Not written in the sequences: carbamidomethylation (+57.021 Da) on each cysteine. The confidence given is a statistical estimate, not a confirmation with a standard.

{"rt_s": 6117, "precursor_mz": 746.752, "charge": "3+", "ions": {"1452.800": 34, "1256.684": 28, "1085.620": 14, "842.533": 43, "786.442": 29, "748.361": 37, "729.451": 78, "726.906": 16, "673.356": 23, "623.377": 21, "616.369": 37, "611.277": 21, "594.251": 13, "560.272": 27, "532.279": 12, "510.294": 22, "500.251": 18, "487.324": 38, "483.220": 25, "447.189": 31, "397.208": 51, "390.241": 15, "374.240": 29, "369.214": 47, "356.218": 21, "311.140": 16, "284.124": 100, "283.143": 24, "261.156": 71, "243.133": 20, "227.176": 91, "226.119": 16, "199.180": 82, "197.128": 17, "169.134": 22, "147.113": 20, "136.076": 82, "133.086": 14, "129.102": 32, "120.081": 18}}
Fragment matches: {"147.11": "y1 +K", "261.16": "y2 +N", "374.24": "y3 +L", "487.32": "y4 +L", "616.37": "y5 +E", "729.45": "y6 +L", "842.53": "y7 +L", "1085.62": "y9 +DQ", "1256.68": "y11 +GN", "1452.80": "y13 +PV", "726.91": "y13++", "227.18": "b2 +LL", "390.24": "b3 +Y", "673.36": "b6 +PAD", "786.44": "b7 +I", "129.10": "y1-H2O", "199.18": "a2", "169.13": "internal-PV-CO", "197.13": "internal-PV", "243.13": "internal-LE", "284.12": "internal-PAD", "356.22": "internal-LLE", "397.21": "internal-PADI", "447.19": "internal-YPAD", "483.22": "internal-PVGND", "611.28": "internal-PVGNDQ", "136.08": "imm Y"}
Possible peptides:
1. LLYPADIPVGNDQLLELLNK (firm, 99%)
Formula: C103H168N24O31; Theoretical neutral mass: 2237.2307 Da; Cleavages seen: 13 of 19; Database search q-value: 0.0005; Species: Mus musculus; Measured neutral mass: 2237.234 Da

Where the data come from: Organism: Mus musculus. Peptides were generated by digestion with trypsin. Acquisition was done on LTQ Orbitrap Velos.